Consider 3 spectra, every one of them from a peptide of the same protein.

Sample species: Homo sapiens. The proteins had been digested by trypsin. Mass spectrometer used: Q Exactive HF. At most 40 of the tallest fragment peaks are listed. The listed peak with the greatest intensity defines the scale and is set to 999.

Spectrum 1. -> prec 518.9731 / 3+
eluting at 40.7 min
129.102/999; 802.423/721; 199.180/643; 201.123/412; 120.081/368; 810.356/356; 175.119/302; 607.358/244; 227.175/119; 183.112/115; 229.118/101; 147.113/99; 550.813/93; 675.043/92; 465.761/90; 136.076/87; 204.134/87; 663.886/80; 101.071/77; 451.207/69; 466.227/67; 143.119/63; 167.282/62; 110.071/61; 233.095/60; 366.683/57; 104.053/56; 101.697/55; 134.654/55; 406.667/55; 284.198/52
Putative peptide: EVLLGLKPC(+57.02)EIKR 99%
Peak annotations: y1 at 175.119, a2 at 201.123, b2 at 229.118, internal LLG at 284.198, y7 2+ at 465.761, y9 2+ at 550.813, y10 2+ at 607.358, y6 at 802.423

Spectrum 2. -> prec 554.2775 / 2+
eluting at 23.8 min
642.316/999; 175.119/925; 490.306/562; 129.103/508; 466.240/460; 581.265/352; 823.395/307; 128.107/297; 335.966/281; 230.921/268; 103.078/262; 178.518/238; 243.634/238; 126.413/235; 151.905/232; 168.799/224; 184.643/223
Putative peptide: QRLEDYQR 90%
Peak annotations: y1 at 175.119, y3 at 466.240, y4 at 581.265, b5 at 642.316, y6 at 823.395

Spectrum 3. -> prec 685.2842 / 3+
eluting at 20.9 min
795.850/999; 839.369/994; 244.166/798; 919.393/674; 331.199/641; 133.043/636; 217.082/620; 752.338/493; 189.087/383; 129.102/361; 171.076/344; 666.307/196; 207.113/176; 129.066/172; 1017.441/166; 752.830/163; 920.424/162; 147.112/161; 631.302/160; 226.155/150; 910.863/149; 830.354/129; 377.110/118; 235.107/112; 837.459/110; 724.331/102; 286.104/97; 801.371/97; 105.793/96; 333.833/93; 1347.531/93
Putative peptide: TDC(+57.02)SSGDASRPSSDNADSPK 99%
Peak annotations: y1-H2O at 129.102, C(cam) immonium at 133.043, y1 at 147.112, a2 at 189.087, b2 at 217.082, y2-H2O at 226.155, y2 at 244.166, y3 at 331.199, b3 at 377.110, y6 at 631.302, y13 2+ at 666.307, y15 2+ at 752.338, y16 2+ at 795.850, y17-H2O 2+ at 830.354, y17 2+ at 839.369, y18-NH3 2+ at 910.863, y18 2+ at 919.393, y10 at 1017.441

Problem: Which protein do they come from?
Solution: Rho guanine nucleotide exchange factor 12 (ARHGEF12, Q9NZN5).